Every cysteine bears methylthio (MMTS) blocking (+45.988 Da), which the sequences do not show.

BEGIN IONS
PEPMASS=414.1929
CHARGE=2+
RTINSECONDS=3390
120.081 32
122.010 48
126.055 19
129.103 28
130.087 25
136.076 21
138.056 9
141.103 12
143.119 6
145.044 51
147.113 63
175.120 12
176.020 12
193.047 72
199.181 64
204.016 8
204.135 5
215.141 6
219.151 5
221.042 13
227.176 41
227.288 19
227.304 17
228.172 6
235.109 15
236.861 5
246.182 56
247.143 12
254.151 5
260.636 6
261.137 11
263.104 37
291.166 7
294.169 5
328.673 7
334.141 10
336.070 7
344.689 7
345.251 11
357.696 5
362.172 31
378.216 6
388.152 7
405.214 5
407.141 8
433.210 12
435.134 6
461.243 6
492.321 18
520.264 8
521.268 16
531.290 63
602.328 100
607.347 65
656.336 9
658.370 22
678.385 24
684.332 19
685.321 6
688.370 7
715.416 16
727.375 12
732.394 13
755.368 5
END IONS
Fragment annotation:
| m/z | ion |
|---|---|
| 147.11 | y1 +K |
| 246.18 | y2 +V |
| 345.25 | y3 +V |
| 492.32 | y4 +F |
| 607.35 | y5 +D |
| 678.39 | y6 +A |
| 221.04 | b2 +CA |
| 336.07 | b3 +D |
| 129.10 | y1-H2O |
| 130.09 | y1-NH3 |
| 228.17 | y2-H2O |
| 122.01 | a1 |
| 193.05 | a2 |
| 334.14 | int. ADF |
| 362.17 | int. DFV |
| 433.21 | int. ADFV |
| 461.24 | int. DFVV |
| 120.08 | imm. F |
Potential peptides:
1) CADFVVK, probability 99%
Formula: C36H58N8O10S2; Calculated mass: 826.3717 Da; Mass error: -0.6 ppm; Matched intensity: 41%; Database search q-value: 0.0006; Measured neutral mass: 826.371 Da

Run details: Sample species: Arabidopsis thaliana. Experimental condition: strain: Col-0; material: seedlings, 7-day-old; extract: streptavidin pull-down of biotinylated proteins, on-bead trypsin digest. The peptides come from proteins digested with trypsin. Fragmentation: HCD; instrument: Orbitrap Exploris 480.